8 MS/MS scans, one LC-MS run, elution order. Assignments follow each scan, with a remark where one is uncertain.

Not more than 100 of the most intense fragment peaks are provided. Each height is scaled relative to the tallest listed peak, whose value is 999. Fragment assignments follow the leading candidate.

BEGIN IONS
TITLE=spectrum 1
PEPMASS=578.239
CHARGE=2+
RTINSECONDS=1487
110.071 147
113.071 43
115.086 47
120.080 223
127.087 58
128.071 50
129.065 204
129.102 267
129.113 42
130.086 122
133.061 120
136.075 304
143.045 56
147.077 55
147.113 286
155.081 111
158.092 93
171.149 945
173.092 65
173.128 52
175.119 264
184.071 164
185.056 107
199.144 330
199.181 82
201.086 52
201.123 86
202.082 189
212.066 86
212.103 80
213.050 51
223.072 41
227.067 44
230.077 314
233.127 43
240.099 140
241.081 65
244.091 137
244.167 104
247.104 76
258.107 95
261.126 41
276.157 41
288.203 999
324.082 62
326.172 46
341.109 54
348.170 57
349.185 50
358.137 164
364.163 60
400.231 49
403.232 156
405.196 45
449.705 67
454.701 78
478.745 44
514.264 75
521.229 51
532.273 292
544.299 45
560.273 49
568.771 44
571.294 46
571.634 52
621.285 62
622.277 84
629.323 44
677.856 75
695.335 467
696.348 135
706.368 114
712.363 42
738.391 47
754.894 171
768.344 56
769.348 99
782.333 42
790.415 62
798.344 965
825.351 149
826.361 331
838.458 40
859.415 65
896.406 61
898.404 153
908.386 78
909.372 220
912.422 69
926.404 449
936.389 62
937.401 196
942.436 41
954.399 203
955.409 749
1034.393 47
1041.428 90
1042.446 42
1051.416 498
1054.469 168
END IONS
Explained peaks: y1 +R 175.119, y2 +I 288.203, y3 +D 403.232, y4 +E 532.273, y5 +Y 695.335, y5++ 348.170, y6 +C 798.344, y7 +Q 926.404, y8 +D 1041.428, b2 +ND 230.077, b3 +Q 358.137, y1-NH3 158.092, y4-H2O 514.264, y7-H2O 908.386, y7-NH3 909.372, y7-H2O++ 454.701, b2-H2O 212.066, b2-NH3 213.050, b3-NH3 341.109, a2 202.082, R immonium 129.113, Y immonium 136.075
Sequence: NDQCYEDIR, 99%

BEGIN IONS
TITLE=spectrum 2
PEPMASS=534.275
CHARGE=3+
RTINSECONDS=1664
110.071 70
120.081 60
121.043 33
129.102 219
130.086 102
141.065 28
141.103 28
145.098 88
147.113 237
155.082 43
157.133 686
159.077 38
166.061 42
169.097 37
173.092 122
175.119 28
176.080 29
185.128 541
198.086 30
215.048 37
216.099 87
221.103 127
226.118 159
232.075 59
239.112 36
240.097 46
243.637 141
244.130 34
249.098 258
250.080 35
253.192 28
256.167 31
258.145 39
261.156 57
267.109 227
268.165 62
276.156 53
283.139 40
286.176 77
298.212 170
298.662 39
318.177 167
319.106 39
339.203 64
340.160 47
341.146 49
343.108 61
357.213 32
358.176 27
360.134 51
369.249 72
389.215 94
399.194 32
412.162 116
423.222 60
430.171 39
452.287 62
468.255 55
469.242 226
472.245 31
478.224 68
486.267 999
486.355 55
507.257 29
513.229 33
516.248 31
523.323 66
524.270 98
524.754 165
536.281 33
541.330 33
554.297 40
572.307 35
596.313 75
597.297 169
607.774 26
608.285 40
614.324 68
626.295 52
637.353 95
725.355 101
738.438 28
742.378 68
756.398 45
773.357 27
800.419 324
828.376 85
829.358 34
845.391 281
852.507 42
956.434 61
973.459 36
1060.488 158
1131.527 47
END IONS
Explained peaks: y1 +K 147.113, y2 +N 261.156, y3 +G 318.177, y4 +A 389.215, y5 +P 486.267, y5++ 243.637, y6 +Q 614.324, y7 +Q 742.378, y8 +C 845.391, y9 +Q 973.459, y10 +S 1060.488, y11 +A 1131.527, b2 +AL 185.128, b3 +L 298.212, b4 +A 369.249, b6 +TA 541.330, y1-H2O 129.102, y1-NH3 130.086, y2-NH3 244.130, y5-NH3 469.242, y6-NH3 597.297, y7-NH3 725.355, y8-NH3 828.376, y9-NH3 956.434, y12-H2O++ 607.774, b5-H2O 452.287, b6-H2O 523.323, a2 157.133, internal-AS-H2O 141.065, internal-PA-CO 141.103, internal-AT-CO 145.098, internal-AT-H2O 155.082, internal-AS 159.077, internal-PA 169.097, internal-AT 173.092, internal-SQ-H2O 198.086, internal-SQ 216.099, internal-QP 226.118, internal-QC 232.075, internal-LAT-H2O 268.165, internal-LAT 286.176, internal-SQC 319.106, internal-PAGN 340.160, internal-LATA 357.213, internal-QCQ 360.134
Sequence: ALLATASQCQQPAGNK, 99%

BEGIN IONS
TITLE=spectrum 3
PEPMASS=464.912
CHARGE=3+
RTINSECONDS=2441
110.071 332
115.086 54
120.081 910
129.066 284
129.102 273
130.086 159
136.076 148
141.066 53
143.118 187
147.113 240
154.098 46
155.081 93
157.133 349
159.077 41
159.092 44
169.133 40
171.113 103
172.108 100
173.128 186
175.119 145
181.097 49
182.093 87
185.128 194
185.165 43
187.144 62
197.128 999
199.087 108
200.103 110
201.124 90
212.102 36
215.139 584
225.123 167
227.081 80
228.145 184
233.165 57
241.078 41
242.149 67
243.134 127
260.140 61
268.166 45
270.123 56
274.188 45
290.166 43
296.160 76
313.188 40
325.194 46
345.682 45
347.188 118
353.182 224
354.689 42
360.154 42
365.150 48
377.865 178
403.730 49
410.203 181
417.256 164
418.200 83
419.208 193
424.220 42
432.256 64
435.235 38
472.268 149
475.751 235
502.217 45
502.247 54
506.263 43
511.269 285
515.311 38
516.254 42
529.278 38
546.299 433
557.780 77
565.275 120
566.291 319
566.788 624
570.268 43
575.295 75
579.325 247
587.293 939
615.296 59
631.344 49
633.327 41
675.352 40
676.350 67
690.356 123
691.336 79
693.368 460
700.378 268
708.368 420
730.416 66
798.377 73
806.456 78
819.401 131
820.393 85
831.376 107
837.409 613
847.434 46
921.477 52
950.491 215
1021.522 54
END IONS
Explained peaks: y1 +K 147.113, y3 +NR 417.256, y4 +E 546.299, y5 +F 693.368, y5++ 347.188, y6 +L 806.456, y6++ 403.730, y7 +D 921.477, b2 +RA 228.145, b3 +P 325.194, b4 +F 472.268, b5 +D 587.293, b6 +L 700.378, y1-H2O 129.102, y1-NH3 130.086, y4-NH3 529.278, y5-H2O 675.352, b3-H2O++ 154.098, b5-NH3 570.268, internal-PFD 360.154, F immonium 120.081
Sequence: RAPFDLFENRK, 90%

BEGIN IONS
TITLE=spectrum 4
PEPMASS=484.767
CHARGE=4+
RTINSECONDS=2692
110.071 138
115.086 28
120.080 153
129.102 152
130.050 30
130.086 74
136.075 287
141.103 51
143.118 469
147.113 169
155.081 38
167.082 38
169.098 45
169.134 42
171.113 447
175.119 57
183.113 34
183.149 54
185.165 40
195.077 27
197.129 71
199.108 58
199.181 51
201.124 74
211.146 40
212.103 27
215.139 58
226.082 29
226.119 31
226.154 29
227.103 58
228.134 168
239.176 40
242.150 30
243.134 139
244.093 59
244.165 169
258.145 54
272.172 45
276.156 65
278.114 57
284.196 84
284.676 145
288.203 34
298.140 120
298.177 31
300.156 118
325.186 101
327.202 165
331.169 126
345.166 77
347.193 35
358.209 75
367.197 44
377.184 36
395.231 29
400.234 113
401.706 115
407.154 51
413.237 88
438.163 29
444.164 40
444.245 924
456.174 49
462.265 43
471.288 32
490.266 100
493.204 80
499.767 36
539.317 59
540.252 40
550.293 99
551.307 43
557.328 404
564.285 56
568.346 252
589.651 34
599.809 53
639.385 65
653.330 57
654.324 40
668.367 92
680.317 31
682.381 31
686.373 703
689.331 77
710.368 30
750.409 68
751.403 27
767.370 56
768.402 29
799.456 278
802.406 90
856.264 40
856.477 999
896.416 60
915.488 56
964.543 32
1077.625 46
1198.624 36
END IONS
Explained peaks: y1 +K 147.113, y2 +P 244.165, y3 +N 358.209, y4 +L 471.288, y5 +P 568.346, y5++ 284.676, y6 +A 639.385, y9 +LT(-18.01)E 964.543, y10 +L 1077.625, y10++ 539.317, b2 +VA 171.113, y1-H2O 129.102, y1-NH3 130.086, y2-H2O 226.154, y7-H2O 750.409, y7-NH3 751.403, a2 143.118, internal-APE 298.140, internal-PLN 325.186, internal-PEEH 493.204, H immonium 110.071
Sequence: VAPEEHPVLLT(-18.01)EAPLNPK, 55%; else VAPEEHPVLLTE(-18.01)APLNPK, 30%; else other, 15%

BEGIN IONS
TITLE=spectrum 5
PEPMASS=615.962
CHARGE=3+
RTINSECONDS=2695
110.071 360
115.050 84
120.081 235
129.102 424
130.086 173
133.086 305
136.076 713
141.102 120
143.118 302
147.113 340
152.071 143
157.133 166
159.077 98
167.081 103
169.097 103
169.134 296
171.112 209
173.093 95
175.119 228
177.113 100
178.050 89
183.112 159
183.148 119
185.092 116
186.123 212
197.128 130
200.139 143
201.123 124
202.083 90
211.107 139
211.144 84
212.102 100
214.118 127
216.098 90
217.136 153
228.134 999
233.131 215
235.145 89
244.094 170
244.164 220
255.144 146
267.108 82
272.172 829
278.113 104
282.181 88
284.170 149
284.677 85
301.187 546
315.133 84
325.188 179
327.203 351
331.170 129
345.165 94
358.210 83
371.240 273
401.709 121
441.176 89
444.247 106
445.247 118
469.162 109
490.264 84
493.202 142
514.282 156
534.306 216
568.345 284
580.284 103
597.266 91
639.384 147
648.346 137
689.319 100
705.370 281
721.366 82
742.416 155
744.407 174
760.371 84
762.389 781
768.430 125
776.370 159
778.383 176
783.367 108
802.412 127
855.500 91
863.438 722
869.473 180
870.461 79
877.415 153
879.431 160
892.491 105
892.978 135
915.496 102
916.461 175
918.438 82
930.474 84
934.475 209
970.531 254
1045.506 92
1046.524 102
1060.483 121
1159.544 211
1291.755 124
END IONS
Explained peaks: nothing assigned
Sequence: unassigned

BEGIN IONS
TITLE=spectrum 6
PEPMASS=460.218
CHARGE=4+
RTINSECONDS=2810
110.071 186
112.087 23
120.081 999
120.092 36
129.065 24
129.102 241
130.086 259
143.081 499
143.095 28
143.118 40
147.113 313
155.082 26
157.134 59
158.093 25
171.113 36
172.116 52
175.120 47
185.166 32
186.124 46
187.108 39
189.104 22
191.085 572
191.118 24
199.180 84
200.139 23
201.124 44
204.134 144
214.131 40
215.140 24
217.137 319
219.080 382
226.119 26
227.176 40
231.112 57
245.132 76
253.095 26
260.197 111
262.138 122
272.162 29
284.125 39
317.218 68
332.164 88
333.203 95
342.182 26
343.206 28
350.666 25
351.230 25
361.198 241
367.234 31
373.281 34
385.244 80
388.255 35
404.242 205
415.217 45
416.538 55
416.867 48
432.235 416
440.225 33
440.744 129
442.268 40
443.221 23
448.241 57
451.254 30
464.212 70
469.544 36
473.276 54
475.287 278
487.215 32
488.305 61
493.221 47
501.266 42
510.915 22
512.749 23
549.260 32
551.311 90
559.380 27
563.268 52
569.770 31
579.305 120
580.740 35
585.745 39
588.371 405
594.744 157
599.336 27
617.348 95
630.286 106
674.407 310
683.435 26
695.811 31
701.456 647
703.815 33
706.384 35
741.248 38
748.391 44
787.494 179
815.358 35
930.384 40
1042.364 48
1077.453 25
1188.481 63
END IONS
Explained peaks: y1 +K 147.113, y2 +D 262.138, y4 +SV 448.241, y5 +D 563.268, y6++ +H 350.666, y7 +D 815.358, y8 +D 930.384, y9 +F 1077.453, y10++ +T(-18.01) 580.740, y11++ +V 630.286, y12++ +F 703.815, y12+++ 469.544, b2 +RG 214.131, b3 +F 361.198, b4 +A 432.235, b5 +F 579.305, b10++ 569.770, b12++ +HD 695.811, b12+++ 464.212, b13+++ +S 493.221, y1-H2O 129.102, y1-NH3 130.086, a3 333.203, a4 404.242, a5 551.311, H immonium 110.071, R-NH3 immonium 112.087, F immonium 120.081
Sequence: RGFAFVT(-18.01)FDDHDSVDK, 90%

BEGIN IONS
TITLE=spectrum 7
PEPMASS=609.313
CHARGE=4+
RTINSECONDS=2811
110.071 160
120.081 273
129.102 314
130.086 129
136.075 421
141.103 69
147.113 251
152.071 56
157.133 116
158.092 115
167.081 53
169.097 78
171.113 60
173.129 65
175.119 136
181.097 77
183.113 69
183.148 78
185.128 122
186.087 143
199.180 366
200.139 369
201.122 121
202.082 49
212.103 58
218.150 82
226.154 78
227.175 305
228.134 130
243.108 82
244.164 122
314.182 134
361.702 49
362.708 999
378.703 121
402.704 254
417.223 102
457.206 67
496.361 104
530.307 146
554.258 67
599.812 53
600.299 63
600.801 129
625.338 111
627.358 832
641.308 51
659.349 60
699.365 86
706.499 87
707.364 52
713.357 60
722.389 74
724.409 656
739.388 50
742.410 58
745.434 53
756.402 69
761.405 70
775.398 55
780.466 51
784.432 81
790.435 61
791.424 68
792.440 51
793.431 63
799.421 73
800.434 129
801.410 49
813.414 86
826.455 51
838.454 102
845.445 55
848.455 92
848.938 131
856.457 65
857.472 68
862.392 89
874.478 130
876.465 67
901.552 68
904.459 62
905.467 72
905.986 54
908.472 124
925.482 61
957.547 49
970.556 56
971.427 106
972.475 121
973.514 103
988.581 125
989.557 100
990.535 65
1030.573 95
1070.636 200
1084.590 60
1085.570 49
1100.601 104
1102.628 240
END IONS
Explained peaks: y1 +K 147.113, y2 +A 218.150, y7 780.466, y12++ 699.365, y14++ +DI 813.414, y15++ +A 848.938, y16++ +I 905.467, b2 +NI 228.134, b4 +DN 457.206, b5 +P 554.258, y1-H2O 129.102, y1-NH3 130.086, y2-NH3 201.122, a2 200.139, H immonium 110.071, Y immonium 136.075
Sequence: NIDNPAIADIYTEH(+15.99)AHQVVVAK, 25%; else NIDNPALADIYTEH(+15.99)AHQVVVAK, 10%; else other, 65%

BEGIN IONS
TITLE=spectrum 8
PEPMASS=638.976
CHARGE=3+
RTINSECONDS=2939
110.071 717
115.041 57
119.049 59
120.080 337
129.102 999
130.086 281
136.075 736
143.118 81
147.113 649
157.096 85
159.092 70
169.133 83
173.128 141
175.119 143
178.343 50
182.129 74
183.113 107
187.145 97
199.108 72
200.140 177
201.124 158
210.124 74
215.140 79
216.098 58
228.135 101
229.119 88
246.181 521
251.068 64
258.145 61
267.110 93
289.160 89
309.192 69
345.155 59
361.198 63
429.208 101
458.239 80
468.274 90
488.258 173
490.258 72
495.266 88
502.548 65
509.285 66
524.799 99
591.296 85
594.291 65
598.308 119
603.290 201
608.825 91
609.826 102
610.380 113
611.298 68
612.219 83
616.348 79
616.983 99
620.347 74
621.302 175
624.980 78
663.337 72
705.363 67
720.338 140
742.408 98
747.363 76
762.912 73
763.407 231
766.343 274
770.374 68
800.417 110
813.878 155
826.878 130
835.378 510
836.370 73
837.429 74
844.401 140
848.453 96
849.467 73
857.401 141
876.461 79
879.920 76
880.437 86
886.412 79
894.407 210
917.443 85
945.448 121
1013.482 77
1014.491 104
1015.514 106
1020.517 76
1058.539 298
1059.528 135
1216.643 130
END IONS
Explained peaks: y1 +K 147.113, y2 +V 246.181, y4 +ED 490.258, y5 +T 591.296, y6 +E 720.338, y7 +H 857.401, y7++ 429.208, y15++ 879.920, b1 +(+43.01)-L 157.096, b4 +GLM 458.239, b7 +RDD 844.401, b8 +T 945.448, b9 +L 1058.539, b10++ +H 598.308, b14++ 835.378, y1-NH3 130.086, b3-H2O 309.192, b14-NH3++ 826.878, a1 129.102, internal-TL-CO 187.145, internal-TL 215.140, internal-HE 267.110, H immonium 110.071
Sequence: (+43.01)-LGLMRDDTLHETEDVK, 85%; else other, 15%

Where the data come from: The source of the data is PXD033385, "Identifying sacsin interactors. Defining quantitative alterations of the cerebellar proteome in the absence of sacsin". Species listed for the study: Homo sapiens and Mus musculus. The protease used was trypsin. Tandem mass spectra were obtained by HCD.